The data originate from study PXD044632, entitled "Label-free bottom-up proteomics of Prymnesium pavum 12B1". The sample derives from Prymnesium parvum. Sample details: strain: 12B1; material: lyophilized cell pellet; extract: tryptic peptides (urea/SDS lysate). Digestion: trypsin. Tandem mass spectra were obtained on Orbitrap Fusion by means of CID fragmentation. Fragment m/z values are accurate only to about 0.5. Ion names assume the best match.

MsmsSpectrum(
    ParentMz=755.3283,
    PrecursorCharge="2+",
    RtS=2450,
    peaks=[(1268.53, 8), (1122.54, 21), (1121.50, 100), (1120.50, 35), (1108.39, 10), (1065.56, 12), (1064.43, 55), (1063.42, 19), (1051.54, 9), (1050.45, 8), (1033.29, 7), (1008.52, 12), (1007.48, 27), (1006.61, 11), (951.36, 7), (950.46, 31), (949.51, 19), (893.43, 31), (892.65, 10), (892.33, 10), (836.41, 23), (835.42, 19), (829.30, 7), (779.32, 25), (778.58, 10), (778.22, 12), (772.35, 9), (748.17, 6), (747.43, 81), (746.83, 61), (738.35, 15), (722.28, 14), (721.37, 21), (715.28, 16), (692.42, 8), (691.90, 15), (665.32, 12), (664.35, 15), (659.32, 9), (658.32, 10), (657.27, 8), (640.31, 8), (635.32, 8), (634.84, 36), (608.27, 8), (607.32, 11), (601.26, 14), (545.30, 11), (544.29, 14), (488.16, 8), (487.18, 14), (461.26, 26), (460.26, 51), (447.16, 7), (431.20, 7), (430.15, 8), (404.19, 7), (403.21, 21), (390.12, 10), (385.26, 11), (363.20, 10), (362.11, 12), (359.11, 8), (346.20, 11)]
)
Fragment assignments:
mz,ion
346.20,y4
403.21,y5
460.26,y6
607.32,y7
664.35,y8
721.37,y9
835.42,y11
892.33,y12
949.51,y13
1006.61,y14
1063.42,y15
1120.50,y16
390.12,b4
447.16,b5
1050.45,b14
385.26,y5-H2O
430.15,b5-NH3
487.18,b6-NH3
544.29,b7-NH3
601.26,b8-NH3
657.27,b9-H2O
658.32,b9-NH3
715.28,b10-NH3
772.35,b11-NH3
829.30,b12-NH3
746.83,prec-H2O²⁺
404.19,y5 iso1
Ranking:
- AGNFGGGGGGGGGFGGGGGR, high
Mods: none
Calculated monoisotopic mass: 1508.6505 Da
Intensity explained: 39%
Protein match: CCHC-type domain-containing protein (AB1Y20_015513, A0AB34JXZ9)
Protein positions: 170-189
Protein's organism: Prymnesium parvum
Neutral mass: 1508.642 Da